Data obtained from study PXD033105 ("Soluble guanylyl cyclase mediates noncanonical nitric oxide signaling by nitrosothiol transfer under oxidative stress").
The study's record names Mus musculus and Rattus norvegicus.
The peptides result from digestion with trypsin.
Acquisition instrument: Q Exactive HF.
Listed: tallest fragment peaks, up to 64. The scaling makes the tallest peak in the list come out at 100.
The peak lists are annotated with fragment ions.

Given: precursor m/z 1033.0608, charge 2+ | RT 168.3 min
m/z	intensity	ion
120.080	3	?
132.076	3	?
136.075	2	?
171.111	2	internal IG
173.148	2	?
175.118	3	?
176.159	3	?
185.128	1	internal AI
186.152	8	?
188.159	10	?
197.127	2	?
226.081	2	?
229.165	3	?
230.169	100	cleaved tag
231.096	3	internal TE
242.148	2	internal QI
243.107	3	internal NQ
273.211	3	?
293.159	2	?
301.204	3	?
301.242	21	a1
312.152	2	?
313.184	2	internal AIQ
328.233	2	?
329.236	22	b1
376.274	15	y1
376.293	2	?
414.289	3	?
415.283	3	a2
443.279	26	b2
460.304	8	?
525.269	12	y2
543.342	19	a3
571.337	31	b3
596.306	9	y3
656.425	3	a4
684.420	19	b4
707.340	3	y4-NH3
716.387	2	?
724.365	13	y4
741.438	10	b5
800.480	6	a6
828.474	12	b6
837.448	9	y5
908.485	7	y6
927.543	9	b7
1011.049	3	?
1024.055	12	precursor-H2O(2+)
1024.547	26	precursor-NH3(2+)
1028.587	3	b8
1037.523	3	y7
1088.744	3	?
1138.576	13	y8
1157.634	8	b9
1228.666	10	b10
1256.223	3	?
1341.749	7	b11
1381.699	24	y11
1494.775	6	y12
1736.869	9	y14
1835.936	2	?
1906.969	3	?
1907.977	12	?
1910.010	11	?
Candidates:
#1 (tmt)-VNQIGSVTEAIQAC(mmts)K(tmt), high, 99%
PTMs: a TMT 6/10/11-plex tag on the N-terminus, methylthio (MMTS) blocking on C14 and a TMT 6/10/11-plex tag on K15
Share of listed intensity explained: 83%
Bonds covered: 14 of 14
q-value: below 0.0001
Observed mass: 2064.107 Da
Residues the ladder does not order: none